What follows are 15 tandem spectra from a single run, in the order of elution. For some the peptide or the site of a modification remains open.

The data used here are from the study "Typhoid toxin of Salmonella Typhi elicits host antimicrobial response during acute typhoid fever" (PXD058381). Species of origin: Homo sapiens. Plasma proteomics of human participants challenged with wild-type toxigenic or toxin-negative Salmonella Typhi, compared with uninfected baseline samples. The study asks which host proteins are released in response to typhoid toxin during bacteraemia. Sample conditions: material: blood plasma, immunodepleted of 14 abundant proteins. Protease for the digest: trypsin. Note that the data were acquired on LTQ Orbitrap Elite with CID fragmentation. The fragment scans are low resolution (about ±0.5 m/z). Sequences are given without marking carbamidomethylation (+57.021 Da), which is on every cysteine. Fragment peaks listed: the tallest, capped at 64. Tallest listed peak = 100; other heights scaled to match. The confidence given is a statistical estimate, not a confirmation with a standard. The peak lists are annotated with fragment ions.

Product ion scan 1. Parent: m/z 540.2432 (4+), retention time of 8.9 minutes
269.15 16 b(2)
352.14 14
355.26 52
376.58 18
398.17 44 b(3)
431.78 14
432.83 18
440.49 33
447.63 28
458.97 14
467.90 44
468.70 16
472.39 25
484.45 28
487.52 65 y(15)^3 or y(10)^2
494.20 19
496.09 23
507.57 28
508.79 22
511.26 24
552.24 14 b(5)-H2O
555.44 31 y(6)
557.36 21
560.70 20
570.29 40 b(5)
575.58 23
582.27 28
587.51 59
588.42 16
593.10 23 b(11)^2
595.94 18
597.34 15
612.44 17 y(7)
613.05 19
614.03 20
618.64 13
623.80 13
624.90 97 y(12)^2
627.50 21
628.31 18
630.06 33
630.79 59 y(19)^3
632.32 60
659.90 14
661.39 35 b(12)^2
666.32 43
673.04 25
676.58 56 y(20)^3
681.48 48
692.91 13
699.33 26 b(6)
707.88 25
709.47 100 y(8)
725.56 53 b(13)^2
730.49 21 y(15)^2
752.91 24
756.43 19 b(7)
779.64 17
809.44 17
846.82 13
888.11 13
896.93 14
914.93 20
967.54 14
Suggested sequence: MHEGDEGPGHHHKPGLGEGT(-18.01)P
How sure: low, 50%
Could also be: MHEGDEGPGHHHKPGLGE(-18.01)GTP, very low, 35%
The doubt is over which residue is modified.
Protein match: Protein S100-A9 (S100A9, P06702); Protein positions: 94-114; Measured neutral mass: 2156.944 Da

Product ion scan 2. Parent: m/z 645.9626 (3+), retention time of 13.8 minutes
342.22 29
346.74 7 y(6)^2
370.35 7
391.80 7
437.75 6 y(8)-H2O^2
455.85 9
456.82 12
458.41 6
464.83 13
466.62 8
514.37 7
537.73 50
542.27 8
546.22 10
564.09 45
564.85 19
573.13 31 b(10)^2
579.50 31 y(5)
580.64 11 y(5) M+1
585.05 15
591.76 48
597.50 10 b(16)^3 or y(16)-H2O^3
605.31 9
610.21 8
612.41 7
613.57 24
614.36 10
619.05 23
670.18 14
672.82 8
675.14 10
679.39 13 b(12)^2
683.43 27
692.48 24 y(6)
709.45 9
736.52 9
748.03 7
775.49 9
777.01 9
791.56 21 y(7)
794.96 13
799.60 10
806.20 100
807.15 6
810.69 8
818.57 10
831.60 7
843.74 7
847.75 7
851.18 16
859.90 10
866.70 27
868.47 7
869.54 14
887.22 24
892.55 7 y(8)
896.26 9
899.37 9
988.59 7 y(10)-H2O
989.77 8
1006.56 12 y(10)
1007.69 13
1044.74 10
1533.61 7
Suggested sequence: KCHTCQN(+0.98)GGTVILM(+15.99)DGK
How sure: moderate, 75%
Could also be: KCHTCQ(+0.98)NGGTVILM(+15.99)DGK, very low, 5%
The doubt is over which residue is modified.
Measured neutral mass: 1934.866 Da

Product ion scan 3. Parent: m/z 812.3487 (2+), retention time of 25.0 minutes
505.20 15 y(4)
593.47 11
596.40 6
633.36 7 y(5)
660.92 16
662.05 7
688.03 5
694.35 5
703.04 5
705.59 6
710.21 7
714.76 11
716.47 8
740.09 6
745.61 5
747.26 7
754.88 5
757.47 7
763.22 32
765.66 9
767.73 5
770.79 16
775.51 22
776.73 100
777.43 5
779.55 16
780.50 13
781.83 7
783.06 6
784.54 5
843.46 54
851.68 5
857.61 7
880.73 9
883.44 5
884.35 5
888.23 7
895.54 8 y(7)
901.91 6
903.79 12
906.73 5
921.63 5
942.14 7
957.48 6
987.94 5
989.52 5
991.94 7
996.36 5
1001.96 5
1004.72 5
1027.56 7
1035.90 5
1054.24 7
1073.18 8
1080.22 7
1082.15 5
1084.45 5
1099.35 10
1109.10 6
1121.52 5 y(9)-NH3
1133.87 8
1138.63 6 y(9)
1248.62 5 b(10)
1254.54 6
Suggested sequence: (+27.99)-VDKDNEDFQESNR
How sure: very low, 25%
Could also be: none in contention
Measured neutral mass: 1622.683 Da

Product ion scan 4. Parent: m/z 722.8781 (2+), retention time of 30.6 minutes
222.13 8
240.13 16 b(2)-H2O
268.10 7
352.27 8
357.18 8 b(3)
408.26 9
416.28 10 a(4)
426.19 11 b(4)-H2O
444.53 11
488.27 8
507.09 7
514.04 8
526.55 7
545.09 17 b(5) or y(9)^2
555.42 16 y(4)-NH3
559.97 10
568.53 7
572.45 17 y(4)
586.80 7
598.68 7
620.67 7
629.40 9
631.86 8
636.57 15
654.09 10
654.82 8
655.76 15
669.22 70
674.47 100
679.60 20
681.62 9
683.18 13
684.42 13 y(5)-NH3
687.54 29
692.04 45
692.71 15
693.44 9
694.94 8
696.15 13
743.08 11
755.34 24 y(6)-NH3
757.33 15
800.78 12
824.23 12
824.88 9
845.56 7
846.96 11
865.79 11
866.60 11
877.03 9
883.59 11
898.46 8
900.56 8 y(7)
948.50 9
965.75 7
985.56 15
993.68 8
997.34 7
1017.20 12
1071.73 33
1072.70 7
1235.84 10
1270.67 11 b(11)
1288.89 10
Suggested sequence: (+27.99)-TQVSTQAEQLRR
How sure: low, 40%
Could also be: none in contention
Measured neutral mass: 1443.742 Da

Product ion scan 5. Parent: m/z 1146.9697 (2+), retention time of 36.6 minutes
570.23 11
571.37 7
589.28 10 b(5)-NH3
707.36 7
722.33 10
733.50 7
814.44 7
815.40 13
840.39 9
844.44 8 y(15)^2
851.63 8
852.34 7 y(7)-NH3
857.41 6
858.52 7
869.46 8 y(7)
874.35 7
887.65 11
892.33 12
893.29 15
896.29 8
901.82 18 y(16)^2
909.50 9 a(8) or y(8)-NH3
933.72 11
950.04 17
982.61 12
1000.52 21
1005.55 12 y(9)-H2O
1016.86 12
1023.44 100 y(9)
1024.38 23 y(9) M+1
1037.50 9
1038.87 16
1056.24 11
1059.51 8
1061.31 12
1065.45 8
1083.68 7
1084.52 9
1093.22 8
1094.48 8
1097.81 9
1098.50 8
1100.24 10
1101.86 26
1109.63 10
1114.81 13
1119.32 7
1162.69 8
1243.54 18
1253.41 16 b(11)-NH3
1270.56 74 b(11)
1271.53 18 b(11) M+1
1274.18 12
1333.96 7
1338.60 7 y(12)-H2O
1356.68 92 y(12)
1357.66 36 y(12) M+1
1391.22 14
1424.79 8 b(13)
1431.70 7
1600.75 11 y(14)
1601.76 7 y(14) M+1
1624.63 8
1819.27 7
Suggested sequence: (+27.99)-SCESNSPFPVHPGTAECCTK
How sure: very low, 30%
Could also be: none in contention
Measured neutral mass: 2291.925 Da

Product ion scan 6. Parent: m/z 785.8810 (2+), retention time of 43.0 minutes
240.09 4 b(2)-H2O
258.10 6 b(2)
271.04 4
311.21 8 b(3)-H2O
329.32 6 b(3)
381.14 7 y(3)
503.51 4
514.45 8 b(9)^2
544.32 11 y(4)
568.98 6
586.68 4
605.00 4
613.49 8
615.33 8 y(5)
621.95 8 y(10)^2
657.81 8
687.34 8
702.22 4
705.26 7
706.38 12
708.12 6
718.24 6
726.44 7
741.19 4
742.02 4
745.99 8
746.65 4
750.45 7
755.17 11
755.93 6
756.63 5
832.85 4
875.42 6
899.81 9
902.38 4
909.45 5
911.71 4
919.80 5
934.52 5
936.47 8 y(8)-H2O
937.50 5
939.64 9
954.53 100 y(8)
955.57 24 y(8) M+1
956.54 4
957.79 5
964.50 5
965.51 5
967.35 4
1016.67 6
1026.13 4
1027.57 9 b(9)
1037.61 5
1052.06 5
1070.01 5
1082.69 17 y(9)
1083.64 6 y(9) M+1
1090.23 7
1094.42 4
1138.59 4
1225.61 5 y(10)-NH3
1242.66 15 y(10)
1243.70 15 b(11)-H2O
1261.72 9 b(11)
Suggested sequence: (+27.99)-QTACKPEIAYAYK
How sure: high, 90%
Could also be: none in contention
Calculated monoisotopic mass: 1569.7497 Da; Precursor error: -1.5 ppm; Protein match: Complement C5 (C5, P01031); Protein positions: 1550-1562; Measured neutral mass: 1569.747 Da

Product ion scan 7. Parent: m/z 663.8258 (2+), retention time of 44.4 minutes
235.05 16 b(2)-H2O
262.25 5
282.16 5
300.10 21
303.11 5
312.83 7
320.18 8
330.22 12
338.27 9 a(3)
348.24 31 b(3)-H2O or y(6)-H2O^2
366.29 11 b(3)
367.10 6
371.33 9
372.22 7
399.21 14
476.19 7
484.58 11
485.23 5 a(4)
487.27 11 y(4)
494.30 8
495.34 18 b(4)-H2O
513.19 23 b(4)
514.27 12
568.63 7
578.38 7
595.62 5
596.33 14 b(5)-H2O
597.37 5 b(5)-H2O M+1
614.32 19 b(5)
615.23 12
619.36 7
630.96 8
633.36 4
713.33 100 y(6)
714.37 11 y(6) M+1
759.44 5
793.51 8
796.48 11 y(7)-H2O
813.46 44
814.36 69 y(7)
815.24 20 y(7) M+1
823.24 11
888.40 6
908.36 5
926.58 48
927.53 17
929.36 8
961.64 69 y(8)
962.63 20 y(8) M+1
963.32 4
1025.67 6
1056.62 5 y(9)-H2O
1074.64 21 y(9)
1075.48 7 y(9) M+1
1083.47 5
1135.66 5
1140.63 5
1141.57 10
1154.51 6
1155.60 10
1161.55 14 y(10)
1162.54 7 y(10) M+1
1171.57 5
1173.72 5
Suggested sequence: (+27.99)-HSIFTPETNPR
How sure: high, 85%
Could also be: none in contention
Calculated monoisotopic mass: 1325.6364 Da; Precursor error: +0.5 ppm; Protein match: Plasminogen (PLG, P00747); Protein positions: 513-523; Measured neutral mass: 1325.637 Da

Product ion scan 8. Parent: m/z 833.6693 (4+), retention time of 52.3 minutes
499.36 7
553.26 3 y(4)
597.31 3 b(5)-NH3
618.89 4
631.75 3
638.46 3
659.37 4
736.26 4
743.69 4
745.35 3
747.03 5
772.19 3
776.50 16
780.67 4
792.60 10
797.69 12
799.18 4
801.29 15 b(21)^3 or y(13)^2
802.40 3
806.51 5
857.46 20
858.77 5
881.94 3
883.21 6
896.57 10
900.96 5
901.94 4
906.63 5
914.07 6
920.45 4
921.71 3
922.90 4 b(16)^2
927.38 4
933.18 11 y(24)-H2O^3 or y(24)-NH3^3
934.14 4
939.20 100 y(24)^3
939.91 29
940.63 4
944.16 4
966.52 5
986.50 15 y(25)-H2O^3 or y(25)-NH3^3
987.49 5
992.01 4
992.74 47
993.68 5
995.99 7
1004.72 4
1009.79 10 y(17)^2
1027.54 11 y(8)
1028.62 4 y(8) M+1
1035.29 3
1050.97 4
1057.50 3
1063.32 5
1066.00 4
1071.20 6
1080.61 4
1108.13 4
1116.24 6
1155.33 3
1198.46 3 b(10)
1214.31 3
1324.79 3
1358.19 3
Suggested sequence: EVKCPFPSRPDNGFVNYPAKPTLYYKDK picked at isotope +1
How sure: moderate, 65%
Could also be: EVKCPFPSRPDN(+0.98)GFVNYPAKPTLYYKDK, very low, 15%; EVKCPFPSRPDNGFVN(+0.98)YPAKPTLYYKDK, very low, 5%
Measured neutral mass: 3330.648 Da (M+1 peak)

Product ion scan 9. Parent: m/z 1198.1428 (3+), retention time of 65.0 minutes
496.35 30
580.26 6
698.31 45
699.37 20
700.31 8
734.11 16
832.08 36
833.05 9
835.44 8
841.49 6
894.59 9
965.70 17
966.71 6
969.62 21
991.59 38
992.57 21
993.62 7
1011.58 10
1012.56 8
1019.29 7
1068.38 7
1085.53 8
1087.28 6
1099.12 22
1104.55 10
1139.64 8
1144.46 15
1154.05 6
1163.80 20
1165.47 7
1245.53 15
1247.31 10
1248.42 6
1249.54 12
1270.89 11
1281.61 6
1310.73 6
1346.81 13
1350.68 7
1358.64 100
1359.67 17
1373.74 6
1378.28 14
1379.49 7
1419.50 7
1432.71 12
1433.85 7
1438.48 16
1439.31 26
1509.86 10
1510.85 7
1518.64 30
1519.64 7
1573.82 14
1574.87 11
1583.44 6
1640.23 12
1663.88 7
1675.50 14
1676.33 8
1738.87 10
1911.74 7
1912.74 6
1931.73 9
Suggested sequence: unknown
Measured neutral mass: 3591.407 Da

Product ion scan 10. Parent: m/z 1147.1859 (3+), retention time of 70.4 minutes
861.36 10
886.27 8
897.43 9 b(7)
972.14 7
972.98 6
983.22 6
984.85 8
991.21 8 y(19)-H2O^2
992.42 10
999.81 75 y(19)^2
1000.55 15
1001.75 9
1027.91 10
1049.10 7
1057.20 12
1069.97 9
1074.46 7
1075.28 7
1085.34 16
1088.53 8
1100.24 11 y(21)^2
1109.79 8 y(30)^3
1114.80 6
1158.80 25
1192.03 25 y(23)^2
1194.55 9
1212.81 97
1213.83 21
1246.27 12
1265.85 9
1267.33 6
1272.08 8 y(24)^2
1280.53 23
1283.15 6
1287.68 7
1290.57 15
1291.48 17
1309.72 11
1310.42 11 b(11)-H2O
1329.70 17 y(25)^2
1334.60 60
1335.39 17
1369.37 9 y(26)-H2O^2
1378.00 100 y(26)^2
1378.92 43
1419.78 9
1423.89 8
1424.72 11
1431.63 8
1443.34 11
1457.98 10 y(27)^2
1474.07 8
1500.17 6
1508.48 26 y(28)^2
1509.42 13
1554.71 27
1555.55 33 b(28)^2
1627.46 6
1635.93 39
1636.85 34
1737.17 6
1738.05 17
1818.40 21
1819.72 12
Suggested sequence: IYM(+15.99)TCPDCPSSIPTDSSN(+0.98)HQVLEAATESLAK
How sure: low, 45%
Could also be: IYM(+15.99)TCPDCPSSIPTDSSNHQ(+0.98)VLEAATESLAK, very low, 25%
The doubt is over which residue is modified.
Measured neutral mass: 3438.536 Da

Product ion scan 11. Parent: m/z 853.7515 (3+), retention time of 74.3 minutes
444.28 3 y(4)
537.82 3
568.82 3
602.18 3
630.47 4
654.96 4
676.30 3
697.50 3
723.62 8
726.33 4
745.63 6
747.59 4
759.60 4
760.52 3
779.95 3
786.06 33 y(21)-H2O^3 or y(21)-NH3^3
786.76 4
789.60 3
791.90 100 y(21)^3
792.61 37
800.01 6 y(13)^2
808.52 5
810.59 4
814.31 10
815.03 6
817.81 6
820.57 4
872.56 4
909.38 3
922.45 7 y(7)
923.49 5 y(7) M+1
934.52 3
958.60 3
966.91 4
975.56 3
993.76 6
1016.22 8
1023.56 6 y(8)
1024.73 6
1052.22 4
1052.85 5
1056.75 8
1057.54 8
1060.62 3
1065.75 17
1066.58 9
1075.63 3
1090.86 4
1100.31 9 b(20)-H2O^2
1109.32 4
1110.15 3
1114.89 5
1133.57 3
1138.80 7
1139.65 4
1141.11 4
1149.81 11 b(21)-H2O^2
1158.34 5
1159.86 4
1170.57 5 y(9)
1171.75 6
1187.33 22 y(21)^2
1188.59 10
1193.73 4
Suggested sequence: SVPPS(+27.99)ASHVAPTETFTYEWTVPK
How sure: very low, 30%
Could also be: SVPPSAS(+27.99)HVAPTETFTYEWTVPK, very low, 30%; (+27.99)-SVPPSASHVAPTETFTYEWTVPK, very low, 20%
The doubt is over which residue is modified.
Measured neutral mass: 2558.233 Da

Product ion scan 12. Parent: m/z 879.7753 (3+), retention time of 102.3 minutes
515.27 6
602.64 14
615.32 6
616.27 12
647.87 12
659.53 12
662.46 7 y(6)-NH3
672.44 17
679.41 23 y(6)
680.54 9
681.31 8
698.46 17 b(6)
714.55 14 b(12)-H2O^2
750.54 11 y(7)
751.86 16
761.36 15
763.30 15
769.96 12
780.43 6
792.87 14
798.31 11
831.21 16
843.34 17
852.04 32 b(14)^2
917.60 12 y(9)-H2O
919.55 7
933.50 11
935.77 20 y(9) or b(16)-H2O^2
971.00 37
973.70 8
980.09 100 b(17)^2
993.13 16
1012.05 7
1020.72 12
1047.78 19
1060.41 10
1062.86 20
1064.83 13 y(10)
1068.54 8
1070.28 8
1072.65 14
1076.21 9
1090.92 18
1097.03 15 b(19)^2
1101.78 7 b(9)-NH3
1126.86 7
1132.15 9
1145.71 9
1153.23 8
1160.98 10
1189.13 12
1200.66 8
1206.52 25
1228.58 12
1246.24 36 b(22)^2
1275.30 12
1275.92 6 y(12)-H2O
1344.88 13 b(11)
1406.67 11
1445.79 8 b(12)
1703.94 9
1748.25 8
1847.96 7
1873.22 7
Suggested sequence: (+27.99)-DKAQNLYQELLTQEGQASFQGLK
How sure: moderate, 75%
Could also be: none in contention
Measured neutral mass: 2636.304 Da

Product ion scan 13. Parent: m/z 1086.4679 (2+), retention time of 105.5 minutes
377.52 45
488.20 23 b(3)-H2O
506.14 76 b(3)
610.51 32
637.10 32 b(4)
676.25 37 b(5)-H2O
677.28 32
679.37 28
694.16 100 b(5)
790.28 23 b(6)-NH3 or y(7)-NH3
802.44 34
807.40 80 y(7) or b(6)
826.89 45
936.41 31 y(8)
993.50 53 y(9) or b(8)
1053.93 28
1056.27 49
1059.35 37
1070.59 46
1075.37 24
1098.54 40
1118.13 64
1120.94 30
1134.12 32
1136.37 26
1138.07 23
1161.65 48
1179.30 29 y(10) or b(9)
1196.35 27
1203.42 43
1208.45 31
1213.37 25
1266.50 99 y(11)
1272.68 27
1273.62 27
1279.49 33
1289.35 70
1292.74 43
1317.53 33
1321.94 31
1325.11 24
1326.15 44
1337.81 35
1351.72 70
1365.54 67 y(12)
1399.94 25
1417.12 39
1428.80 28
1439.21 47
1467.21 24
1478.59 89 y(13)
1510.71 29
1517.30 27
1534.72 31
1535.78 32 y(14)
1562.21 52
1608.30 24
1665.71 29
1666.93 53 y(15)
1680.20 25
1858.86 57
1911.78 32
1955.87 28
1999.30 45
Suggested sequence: (+27.99)-WYQMGIVSWGEGCDRDGK
How sure: high, 85%
Could also be: none in contention
Calculated monoisotopic mass: 2170.9201 Da; Precursor error: +0.5 ppm; Measured neutral mass: 2170.921 Da

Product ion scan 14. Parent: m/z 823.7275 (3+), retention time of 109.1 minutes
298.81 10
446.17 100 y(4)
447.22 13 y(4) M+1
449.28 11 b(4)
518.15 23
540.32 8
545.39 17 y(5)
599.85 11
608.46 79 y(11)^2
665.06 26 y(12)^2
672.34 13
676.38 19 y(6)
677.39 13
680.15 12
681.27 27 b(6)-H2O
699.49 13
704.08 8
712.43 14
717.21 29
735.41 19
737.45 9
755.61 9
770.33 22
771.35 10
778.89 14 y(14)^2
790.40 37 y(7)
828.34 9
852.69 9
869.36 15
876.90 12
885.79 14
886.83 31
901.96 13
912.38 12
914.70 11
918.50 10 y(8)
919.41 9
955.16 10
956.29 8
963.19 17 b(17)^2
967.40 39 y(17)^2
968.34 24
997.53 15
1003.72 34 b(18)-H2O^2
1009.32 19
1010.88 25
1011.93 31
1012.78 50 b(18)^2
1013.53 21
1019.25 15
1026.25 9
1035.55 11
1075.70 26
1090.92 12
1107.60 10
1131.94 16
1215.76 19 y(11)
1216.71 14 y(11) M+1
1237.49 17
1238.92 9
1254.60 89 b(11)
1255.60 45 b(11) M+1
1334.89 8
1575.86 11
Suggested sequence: (+27.99)-FSDASYQSINIPVTQNMVPSSR
How sure: moderate, 75%
Could also be: FS(+27.99)DASYQSINIPVTQNMVPSSR, very low, 10%
The doubt is over which residue is modified.
Protein match: Complement C5 (C5, P01031); Protein positions: 518-539; Measured neutral mass: 2468.161 Da

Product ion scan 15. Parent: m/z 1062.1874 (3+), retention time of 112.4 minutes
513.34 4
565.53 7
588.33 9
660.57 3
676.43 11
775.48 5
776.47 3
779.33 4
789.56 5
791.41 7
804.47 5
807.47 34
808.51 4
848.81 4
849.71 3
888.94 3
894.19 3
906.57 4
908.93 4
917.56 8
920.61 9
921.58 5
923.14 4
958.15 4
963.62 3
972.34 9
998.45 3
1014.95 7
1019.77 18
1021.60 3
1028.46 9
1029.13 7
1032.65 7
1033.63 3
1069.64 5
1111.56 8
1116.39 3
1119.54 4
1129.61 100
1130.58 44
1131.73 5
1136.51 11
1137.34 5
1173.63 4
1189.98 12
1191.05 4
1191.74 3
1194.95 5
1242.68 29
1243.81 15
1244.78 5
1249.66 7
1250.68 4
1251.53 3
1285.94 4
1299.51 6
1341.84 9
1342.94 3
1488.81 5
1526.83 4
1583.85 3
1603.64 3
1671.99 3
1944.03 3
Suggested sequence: not identified
Measured neutral mass: 3183.540 Da